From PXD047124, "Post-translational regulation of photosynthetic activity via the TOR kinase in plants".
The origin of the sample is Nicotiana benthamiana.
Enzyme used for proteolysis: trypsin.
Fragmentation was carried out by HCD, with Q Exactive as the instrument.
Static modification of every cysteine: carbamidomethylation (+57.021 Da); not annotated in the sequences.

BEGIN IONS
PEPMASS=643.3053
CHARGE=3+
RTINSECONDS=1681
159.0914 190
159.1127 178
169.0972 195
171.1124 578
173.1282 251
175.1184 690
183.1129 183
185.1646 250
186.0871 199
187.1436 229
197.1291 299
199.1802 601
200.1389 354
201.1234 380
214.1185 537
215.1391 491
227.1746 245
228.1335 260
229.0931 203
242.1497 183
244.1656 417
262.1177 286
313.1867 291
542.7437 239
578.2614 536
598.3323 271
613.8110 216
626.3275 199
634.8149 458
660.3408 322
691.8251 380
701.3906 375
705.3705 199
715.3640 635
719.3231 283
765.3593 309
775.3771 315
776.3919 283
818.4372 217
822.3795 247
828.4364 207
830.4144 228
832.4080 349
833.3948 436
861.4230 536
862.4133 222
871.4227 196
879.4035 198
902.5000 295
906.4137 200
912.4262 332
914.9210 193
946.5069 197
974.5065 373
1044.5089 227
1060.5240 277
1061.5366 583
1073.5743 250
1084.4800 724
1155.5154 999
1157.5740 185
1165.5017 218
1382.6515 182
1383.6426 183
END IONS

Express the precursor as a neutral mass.
1926.894 Da. Working: subtract the proton mass 1.00728 from the m/z, then multiply by 3.

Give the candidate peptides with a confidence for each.
VANNFNIAGDHDAEWVR (very high)

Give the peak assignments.
159.09 (imm. W); 171.11 (b2); 175.12 (y1); 242.15 (int(IAG)); 542.74 (y9^2); 578.26 (y10^2); 660.34 (y5); 691.83 (y12^2); 765.36 (y13^2); 775.38 (y6); 822.38 (y14^2); 879.40 (y15^2); 906.41 (y16-NH3^2); 912.43 (y7); 914.92 (y16^2); 1084.48 (y9); 1155.52 (y10); 1382.65 (y12)

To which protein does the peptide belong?
Protein NAP1 (LOC104216161, A0A1U7VRE7, Nicotiana sylvestris), residues 1115 to 1131; it is shared, with other genes numbering 1.

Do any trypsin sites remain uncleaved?
No, none.

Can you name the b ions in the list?
b2.

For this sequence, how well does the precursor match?
Calculated m/z: 643.3064; error: -1.7 ppm.